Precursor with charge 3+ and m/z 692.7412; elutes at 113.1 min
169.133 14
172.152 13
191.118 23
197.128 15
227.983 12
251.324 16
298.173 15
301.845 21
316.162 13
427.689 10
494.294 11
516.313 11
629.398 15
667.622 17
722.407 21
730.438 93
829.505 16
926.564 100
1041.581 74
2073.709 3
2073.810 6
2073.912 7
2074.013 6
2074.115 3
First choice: AFPLPISPVIDPVTLEVIR [90%]
Molecular formula: C99H162N22O26; Theoretical neutral mass: 2075.2031 Da; Mass error: -0.6 ppm; Observed mass: 2075.202 Da
Labelled peaks: 516.31 y4 | 629.40 y5 | 730.44 y6 | 829.51 y7 | 926.56 y8 | 1041.58 y9 | 316.16 b3 | 191.12 a2 | 169.13 int. PV-CO | 197.13 int. PV | 298.17 int. PIS | 494.29 int. PISPV

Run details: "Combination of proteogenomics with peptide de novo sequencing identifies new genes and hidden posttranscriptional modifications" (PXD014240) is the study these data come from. Taxon: Sordaria macrospora. Experimental condition: strain: R19027 (wild type); genotype: wild type; genome: PRJNA391581; material: mycelium; time: 7 days; medium: BMM liquid medium; method: trypsin digestion, pH 8. Proteolysis was carried out with trypsin.